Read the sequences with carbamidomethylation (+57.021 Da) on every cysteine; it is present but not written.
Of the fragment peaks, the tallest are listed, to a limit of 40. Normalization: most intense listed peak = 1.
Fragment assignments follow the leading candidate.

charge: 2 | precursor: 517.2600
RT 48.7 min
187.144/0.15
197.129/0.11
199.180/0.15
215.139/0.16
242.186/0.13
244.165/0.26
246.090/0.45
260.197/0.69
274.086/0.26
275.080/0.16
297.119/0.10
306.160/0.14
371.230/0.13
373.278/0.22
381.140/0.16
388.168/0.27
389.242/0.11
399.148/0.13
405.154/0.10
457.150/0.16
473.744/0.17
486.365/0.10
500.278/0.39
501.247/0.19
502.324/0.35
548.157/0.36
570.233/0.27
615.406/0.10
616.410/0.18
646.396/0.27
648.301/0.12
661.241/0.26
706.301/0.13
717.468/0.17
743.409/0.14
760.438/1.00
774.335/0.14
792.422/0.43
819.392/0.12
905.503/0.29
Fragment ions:
m/z 260.197: y2 +LK
m/z 373.278: y3 +L
m/z 486.365: y4 +L
m/z 646.396: y5 +C
m/z 760.438: y6 +N
m/z 274.086: b2 +[Acetyl]-AC
m/z 548.157: b4 +NC
m/z 661.241: b5 +L
m/z 774.335: b6 +L
m/z 242.186: y2-H2O
m/z 743.409: y6-NH3
m/z 246.090: a2
m/z 275.080: CN internal
m/z 501.247: NCLL internal
Sequence: [Acetyl]-ACNCLLLK [99%]
Molecular formula: C43H76N12O13S2
Calculated mass: 1032.5096 Da
Precursor error: -4.0 ppm
Share of listed intensity explained: 47%
Cleavages seen: 5 of 7
Neutral mass: 1032.505 Da

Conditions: The sample was sourced from Homo sapiens. The sample: material: exosomes (extracellular vesicles) from AML blasts; clinical group: acute myeloid leukemia; method: LC-MS/MS, Q Exactive. Digest: trypsin. The fragmentation method was HCD.